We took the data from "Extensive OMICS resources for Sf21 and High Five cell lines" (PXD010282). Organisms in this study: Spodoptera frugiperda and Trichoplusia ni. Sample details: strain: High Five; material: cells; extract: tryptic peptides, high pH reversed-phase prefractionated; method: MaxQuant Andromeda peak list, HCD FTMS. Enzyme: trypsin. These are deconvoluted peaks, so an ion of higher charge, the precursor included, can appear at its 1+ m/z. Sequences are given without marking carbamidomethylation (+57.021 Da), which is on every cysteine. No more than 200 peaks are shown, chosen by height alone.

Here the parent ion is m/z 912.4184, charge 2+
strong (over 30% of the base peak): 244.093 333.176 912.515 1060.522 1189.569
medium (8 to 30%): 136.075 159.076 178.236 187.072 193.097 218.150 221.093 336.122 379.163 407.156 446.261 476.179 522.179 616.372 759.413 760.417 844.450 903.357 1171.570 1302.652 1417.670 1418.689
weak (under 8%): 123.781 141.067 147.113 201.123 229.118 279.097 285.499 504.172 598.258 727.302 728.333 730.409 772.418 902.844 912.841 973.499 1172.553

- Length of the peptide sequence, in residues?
  The peptide has 17 residues.

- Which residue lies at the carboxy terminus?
  The residue is lysine (K).

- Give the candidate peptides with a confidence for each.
  N[Deamidated]AGYDIESENNGIIDAK
Conf.: 0.98

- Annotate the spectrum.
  {"1189.569": "y(11)", "1060.522": "y(10)", "244.093": "b(3)", "333.176": "y(3)", "522.179": "b(5)", "1417.670": "y(13)", "379.163": "a(4)", "446.261": "y(4)", "218.150": "y(2)", "136.075": "imm(Y)", "1302.652": "y(12)", "187.072": "b(2)", "407.156": "b(4)", "193.097": "internal-GY-28", "1171.570": "y(11)-18", "159.076": "a(2)", "616.372": "y(6)", "844.450": "y(8)", "221.093": "internal-GY", "973.499": "y(9)", "504.172": "b(5)-18", "1172.553": "y(11)-17", "201.123": "y(2)-17", "730.409": "y(7)", "229.118": "internal-DI", "279.097": "internal-YD", "147.113": "y(1)"}